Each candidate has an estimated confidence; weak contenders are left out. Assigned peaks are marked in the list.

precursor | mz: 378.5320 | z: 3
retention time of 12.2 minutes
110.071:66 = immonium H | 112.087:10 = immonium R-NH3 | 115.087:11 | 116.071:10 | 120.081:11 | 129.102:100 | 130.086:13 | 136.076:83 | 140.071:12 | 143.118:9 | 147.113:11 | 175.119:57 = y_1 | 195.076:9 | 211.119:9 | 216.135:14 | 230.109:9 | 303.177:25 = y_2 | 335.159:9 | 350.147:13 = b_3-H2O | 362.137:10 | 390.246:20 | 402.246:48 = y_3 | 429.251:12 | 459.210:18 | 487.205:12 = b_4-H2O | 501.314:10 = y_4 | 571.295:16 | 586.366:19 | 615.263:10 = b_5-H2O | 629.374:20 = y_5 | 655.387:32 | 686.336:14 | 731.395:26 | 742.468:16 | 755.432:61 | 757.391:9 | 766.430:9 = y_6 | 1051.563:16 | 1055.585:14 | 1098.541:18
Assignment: ETHHQVVQR
ID confidence: almost certain, 99%
Runners-up: none in contention
Modifications: none | Formula: C47H76N18O15 | Error: +0.4 ppm | Backbone bonds with an ion: 6 of 8 | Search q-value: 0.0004 | Residues whose order the peaks leave open: E1-H3

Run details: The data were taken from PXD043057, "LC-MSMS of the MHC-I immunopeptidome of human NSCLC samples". Sample origin: Homo sapiens. The sample: material: lung tumor tissue; clinical group: non-small cell lung carcinoma; extract: MHC class I immunoprecipitation (W6/32), eluted peptides. Protease digestion: not performed. Note that the instrument was orbitrap.